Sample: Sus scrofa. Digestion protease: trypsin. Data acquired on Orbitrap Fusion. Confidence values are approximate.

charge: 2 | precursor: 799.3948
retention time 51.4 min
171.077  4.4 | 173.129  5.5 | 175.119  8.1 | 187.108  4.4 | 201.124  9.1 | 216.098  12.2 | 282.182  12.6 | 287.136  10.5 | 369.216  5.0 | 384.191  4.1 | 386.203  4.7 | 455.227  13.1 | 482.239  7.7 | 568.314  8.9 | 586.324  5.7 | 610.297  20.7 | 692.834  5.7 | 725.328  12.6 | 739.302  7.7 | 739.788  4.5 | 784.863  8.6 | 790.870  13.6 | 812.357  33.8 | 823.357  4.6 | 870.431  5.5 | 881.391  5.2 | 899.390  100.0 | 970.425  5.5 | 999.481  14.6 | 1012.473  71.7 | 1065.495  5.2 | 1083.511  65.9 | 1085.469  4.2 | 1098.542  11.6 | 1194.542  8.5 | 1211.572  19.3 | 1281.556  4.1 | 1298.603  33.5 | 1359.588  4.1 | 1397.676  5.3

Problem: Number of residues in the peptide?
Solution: It contains 15 residues.

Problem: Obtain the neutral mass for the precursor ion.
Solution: Multiplying (m/z − 1.00728) by 2 gives a neutral mass of 1596.775 Da.

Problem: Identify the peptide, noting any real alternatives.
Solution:
1. LSVSQALSSDQGSYR [0.99]

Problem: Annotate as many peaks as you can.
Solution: 173.13: a2 | 175.12: y1 | 187.11: SV internal | 201.12: b2 | 216.10: SQ internal | 282.18: b3-H2O | 287.14: SQA internal | 369.22: b4-H2O | 386.20: VSQA internal | 482.24: y4 | 568.31: b6-H2O | 586.32: b6 | 610.30: y5 | 725.33: y6 | 812.36: y7 | 899.39: y8 | 1012.47: y9 | 1065.50: y10-H2O | 1083.51: y10 | 1098.54: b11-H2O | 1194.54: y11-NH3 | 1211.57: y11 | 1298.60: y12 | 1397.68: y13

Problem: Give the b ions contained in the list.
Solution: b2 and b6.

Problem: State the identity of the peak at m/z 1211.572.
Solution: m/z 1211.572 represents y11, namely the last 11 residues (QALSSDQGSYR), charge 1+.